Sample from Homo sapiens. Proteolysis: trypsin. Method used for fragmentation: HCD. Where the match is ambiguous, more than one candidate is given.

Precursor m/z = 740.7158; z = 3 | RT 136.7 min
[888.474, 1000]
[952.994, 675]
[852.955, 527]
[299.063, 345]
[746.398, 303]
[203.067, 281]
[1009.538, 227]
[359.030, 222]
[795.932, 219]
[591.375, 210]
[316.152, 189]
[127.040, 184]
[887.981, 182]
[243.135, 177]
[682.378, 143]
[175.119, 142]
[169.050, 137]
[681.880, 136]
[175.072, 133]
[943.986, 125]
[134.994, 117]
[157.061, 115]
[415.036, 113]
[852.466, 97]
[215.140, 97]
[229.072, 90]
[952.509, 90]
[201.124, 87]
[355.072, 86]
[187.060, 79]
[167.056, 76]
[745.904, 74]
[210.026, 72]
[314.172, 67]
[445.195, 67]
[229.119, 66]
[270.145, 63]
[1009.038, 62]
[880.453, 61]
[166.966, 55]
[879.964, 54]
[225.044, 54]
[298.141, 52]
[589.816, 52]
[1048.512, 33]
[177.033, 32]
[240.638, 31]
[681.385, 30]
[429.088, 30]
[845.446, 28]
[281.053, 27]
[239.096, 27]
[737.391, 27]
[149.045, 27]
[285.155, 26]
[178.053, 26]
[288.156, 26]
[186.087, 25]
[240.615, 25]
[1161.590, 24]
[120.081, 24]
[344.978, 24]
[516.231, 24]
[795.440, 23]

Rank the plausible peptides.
{"SDLEANVEALTQ(+0.98)EIDFLRR": "98%"}

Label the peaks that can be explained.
{"immonium F": 120.081, "a2": 175.072, "y1": 175.119, "internal AN": 186.087, "internal DL-CO": 201.124, "b2": 203.067, "internal LT": 215.140, "internal DL": 229.119, "internal LE": 243.135, "internal ANV": 285.155, "a3": 288.156, "b3-H2O": 298.141, "internal LEA": 314.172, "b3": 316.152, "b4": 445.195, "b5": 516.231, "y9^2": 589.816, "y4": 591.375, "y11^2": 681.880, "y11^2+i": 682.378, "y12-H2O^2": 737.391, "y12^2": 746.398, "y13^2": 795.932, "y14^2": 852.955, "y15-NH3^2": 879.964, "y15^2": 888.474, "y16-H2O^2": 943.986, "y16^2": 952.994, "y17^2": 1009.538, "y9-NH3": 1161.590}

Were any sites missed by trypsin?
Yes, 1; the enzyme did not cut after R18.

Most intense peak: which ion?
That peak, m/z 888.474, is y15^2: the last 15 residues (ANVEALTQEIDFLRR), charge 2+.